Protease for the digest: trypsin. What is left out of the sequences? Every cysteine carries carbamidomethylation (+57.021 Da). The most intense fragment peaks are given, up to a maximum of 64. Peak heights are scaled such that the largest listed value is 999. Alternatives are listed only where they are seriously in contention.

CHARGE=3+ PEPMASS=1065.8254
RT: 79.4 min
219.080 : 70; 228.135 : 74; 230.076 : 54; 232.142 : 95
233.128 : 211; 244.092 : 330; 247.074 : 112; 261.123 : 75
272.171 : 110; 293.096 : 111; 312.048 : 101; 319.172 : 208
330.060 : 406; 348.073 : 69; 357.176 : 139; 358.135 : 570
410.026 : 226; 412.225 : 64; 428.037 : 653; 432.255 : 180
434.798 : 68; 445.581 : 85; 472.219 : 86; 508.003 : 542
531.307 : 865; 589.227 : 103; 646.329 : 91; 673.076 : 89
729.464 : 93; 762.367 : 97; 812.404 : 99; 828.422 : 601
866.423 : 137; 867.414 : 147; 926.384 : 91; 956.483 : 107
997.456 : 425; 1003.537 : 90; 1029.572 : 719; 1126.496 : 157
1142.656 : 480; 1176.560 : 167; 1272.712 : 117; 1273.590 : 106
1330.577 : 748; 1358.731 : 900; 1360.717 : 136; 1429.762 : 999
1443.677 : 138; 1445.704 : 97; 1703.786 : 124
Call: NDQLGAGAFGGYQVNPYLGFEMGYDWLGR
Assignment confidence: high, 90%
Mods: none; Calculated monoisotopic mass: 3194.4556 Da; Mass error: -0.4 ppm; Share of listed intensity explained: 30%; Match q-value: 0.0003; Precursor neutral mass: 3194.454 Da; Order not shown by the fragments: N1-D2, L4-N15, P16-Y17, G23-Y24, W26-L27, G28-R29
Assignments:
- 232.142: y2
- 531.307: y4
- 646.329: y5
- 866.423: y7
- 997.456: y8
- 1126.496: y9
- 1273.590: y10
- 1330.577: y11
- 1443.677: y12
- 1703.786: y14
- 230.076: b2
- 358.135: b3
- 357.176: int DQL
- 472.219: int DWLG